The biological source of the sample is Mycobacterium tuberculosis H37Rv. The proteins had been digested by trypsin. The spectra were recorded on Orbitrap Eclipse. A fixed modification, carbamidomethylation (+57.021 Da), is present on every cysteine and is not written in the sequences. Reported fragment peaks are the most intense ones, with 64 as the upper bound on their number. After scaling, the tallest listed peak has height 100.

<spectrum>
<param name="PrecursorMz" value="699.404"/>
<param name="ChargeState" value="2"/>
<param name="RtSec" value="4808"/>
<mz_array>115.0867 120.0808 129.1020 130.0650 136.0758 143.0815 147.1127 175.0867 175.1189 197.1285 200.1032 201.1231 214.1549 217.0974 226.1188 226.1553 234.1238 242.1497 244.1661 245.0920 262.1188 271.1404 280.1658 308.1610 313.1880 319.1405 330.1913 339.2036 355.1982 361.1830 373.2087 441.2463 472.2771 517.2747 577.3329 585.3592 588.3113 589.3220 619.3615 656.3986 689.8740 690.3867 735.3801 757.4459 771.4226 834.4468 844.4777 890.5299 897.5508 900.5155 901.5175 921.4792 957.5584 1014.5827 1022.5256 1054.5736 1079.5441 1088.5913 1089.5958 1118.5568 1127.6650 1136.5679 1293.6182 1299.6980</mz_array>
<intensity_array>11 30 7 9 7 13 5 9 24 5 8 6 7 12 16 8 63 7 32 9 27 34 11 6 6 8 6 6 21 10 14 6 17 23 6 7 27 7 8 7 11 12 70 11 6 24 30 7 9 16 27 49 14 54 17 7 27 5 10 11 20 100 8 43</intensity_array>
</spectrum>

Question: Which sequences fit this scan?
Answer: AAQLGLSTAIVEPK
Probability correct: 0.99

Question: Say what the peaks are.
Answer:
  1014.5827 y10
  271.1404 b3
  244.1661 y2
  844.4777 y8
  355.1982 y3-H2O
  1127.6650 y11
  472.2771 y4
  957.5584 y9
  373.2087 y3
  143.0815 b2
  115.0867 a2
  757.4459 y7
  226.1553 y2-H2O
  619.3615 y12-H2O++
  656.3986 y6
  129.1020 y1-H2O
  585.3592 y5
  313.1880 int. AQL
  441.2463 b5
  147.1127 y1

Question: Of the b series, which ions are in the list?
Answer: b2, b3 and b5.

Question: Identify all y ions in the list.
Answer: y1, y2, y3, y4, y5, y6, y7, y8, y9, y10 and y11.

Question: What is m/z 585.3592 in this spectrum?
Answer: The ion y5 accounts for m/z 585.3592: the last 5 residues (IVEPK), charge 1+.